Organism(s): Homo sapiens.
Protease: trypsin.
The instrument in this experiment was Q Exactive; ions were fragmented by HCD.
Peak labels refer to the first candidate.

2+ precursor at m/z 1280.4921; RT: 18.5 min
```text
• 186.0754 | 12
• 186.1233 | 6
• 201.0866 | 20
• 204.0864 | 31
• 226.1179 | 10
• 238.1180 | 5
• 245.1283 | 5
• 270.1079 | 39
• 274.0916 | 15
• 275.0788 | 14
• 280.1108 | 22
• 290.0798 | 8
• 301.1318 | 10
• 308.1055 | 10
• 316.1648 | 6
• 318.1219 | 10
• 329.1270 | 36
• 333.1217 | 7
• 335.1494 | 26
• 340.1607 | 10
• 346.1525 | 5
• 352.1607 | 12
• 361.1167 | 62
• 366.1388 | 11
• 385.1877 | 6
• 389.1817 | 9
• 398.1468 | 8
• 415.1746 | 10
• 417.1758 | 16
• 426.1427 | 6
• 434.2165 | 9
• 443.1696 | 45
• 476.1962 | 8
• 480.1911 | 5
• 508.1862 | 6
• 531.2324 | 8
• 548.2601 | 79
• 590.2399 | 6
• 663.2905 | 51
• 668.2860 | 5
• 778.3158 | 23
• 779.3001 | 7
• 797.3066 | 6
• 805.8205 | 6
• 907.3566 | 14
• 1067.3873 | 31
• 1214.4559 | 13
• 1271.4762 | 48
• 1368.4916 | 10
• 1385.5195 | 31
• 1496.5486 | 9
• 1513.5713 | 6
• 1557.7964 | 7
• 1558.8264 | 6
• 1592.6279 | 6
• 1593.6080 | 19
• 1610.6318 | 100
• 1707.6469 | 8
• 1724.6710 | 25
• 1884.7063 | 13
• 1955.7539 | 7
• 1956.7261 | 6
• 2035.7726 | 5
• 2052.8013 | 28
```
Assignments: 201.0866 = b2, 226.1179 = internal PQ, 245.1283 = internal FP, 275.0788 = internal C[+57.0215]N, 280.1108 = internal C[+57.0215]F-CO, 290.0798 = internal EC[+57.0215], 308.1055 = internal C[+57.0215]F, 316.1648 = internal FPA, 318.1219 = y2-NH3, 329.1270 = internal PAC[+57.0215], 333.1217 = a3, 335.1494 = y2, 340.1607 = internal NPQ, 361.1167 = b3, 434.2165 = y3, 443.1696 = internal PAC[+57.0215]N, 476.1962 = internal C[+57.0215]FPA, 480.1911 = a4, 508.1862 = b4, 531.2324 = y4-NH3, 548.2601 = y4, 663.2905 = y5, 668.2860 = internal PAC[+57.0215]NPQ, 778.3158 = y6, 797.3066 = y13-NH3(2+), 805.8205 = y13(2+), 907.3566 = y7, 1067.3873 = y8, 1214.4559 = y9, 1271.4762 = y10, 1368.4916 = y11-NH3, 1385.5195 = y11, 1496.5486 = y12-NH3, 1513.5713 = y12, 1592.6279 = y13-H2O, 1593.6080 = y13-NH3, 1610.6318 = y13, 1707.6469 = y14-NH3, 1724.6710 = y14, 1884.7063 = y15, 1955.7539 = y16, 2035.7726 = y17-NH3, 2052.8013 = y17
Sequence: AEC[+57.0215]FPAC[+57.0215]NPQNGFC[+57.0215]EDDNVC[+57.0215]R (confidence 0.99)
Formula: C102H150N32O38S4
Mass error: +1.0 ppm
Intensity explained: 79%
Bond coverage: 18 of 20
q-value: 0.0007
Protein: Protein delta homolog 1 (DLK1, P80370)
Protein positions: 24-44
Organism: Homo sapiens
Neutral mass: 2558.970 Da
Termini: one end was not made by the enzyme
Residues whose order the peaks leave open: A1-E2, C20-R21